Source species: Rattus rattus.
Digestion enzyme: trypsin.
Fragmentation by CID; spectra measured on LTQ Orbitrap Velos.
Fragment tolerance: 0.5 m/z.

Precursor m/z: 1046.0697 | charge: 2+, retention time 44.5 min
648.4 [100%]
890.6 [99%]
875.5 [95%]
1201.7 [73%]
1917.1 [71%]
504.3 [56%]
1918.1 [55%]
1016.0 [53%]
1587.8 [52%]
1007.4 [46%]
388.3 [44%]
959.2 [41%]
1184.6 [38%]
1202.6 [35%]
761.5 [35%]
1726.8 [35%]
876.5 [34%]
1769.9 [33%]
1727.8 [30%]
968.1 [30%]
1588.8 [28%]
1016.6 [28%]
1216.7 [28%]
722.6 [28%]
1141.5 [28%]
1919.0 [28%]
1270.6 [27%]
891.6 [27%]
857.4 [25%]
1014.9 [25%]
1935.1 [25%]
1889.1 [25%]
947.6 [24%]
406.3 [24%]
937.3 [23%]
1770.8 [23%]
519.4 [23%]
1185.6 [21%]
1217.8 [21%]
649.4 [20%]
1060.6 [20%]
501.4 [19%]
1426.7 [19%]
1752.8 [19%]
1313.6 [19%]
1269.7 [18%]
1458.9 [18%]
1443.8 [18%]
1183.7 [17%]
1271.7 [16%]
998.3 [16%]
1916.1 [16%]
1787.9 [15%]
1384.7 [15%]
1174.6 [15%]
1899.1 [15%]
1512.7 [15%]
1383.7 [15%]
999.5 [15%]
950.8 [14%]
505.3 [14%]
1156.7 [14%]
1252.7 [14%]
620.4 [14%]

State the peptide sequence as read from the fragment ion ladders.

The precursor sits at m/z 1046.0697 with charge 2+, so the neutral mass is 2090.125 Da.

The y-ion series, read from the C-terminus, with a start of 19.018 (water plus a proton):
y ion 504.3: +485.3 = an open gap
y ion 875.5: +371.2 = an open gap
y ion 1201.7: +326.2 = tentatively Y + Y
y ion 1443.8: +242.1 = maybe E + L/I, or N + Q; order not shown
From the last y ion to the whole peptide (MH+): 647.3 = an open gap

From a start of one proton (1.007), the b ions read from the N-terminal end:
b1 406.3: +405.3 = T with the terminal +304.21
b2 519.4: +113.1 = L/I
b3 648.4: +129.0 = E
b4 761.5: +113.1 = L/I
b5 890.6: +129.1 = E
b6 947.6: +57.0 = G
b7 1060.6: +113.0 = L/I
b8 1216.7: +156.1 = R
b ion 1458.9: +242.2 = maybe E + L/I, or N + Q; order not shown
b ion 1587.8: +128.9 = E
b ion 1787.9: +200.1 = maybe A + E, or L/I + S, or T + V; order not shown
b ion 1917.1: +129.2 = E
Going from the last b ion to the whole peptide (MH+ minus water): 156.0 = R

Together the steps give [+304.2054]-TLELEGLR<242.2>E<200.1>ER, with each open stretch written as its mass. Read L as L or I.

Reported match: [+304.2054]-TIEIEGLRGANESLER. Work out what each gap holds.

242.2: GAN, 242.102 by calculation
200.1: SL, 200.116 by calculation
The peptide's calculated mass is 2090.127 Da.

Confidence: very strong
Annotated peaks: {"b3": 648.4, "b5": 890.6, "y8": 875.5, "y11": 1201.7, "b15": 1917.1, "y4": 504.3, "b15+i": 1918.1, "b12": 1587.8, "b15²⁺": 959.2, "y11-NH3": 1184.6, "y11+i": 1202.6, "b4": 761.5, "y8+i": 876.5, "b12+i": 1588.8, "b8": 1216.7, "y13²⁺": 722.6, "b5+i": 891.6, "y8-H2O": 857.4, "a15": 1889.1, "b6": 947.6, "b1": 406.3, "b2": 519.4, "y11-NH3+i": 1185.6, "b8+i": 1217.8, "b3+i": 649.4, "b7": 1060.6, "b2-H2O": 501.4, "y13-NH3": 1426.7, "y12-NH3": 1313.6, "b11": 1458.9, "y13": 1443.8, "y11-H2O": 1183.7, "b14": 1787.9, "b15-H2O": 1899.1, "y4+i": 505.3, "a3": 620.4}